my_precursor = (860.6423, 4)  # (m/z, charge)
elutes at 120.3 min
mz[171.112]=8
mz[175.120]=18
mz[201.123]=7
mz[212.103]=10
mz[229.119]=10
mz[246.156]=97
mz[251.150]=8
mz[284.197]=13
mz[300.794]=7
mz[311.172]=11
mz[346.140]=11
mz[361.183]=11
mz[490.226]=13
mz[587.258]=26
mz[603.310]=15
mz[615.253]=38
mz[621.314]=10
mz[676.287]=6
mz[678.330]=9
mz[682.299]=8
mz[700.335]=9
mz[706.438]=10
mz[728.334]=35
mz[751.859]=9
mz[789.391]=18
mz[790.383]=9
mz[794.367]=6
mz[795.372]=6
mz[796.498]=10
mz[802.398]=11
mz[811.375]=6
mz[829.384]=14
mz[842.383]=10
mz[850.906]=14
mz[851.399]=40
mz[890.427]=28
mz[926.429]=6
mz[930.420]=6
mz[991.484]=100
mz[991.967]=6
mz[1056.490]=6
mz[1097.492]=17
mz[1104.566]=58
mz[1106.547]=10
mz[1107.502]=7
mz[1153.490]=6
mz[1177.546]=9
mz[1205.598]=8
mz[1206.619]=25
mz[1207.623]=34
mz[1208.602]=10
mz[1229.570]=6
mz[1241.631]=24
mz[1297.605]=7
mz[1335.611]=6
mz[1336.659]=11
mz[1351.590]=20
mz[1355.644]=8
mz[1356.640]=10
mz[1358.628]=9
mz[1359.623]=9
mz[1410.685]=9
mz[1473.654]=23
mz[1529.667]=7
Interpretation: LC(+57.02)M(+15.99)AALSHQPQEFPAYVEPTNDEIC(+57.02)EAFR
ID confidence: toss-up
Neutral mass: 3438.540 Da
Annotated peaks: [(1351.590, "y11"), (175.120, "y1"), (682.299, "y5"), (1529.667, "b13"), (1107.502, "b10-H2O"), (795.372, "y6"), (1153.490, "y9")]

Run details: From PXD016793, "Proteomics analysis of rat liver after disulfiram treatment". The sample analysed here came from Rattus norvegicus. The sample: strain: Sprague-Dawley; material: liver; treatment: disulfiram; dose: 100 mg/kg body weight; medium: standard diet; time: 12 weeks. The peptides come from proteins digested with trypsin. Instrument: Q Exactive; fragmentation: HCD.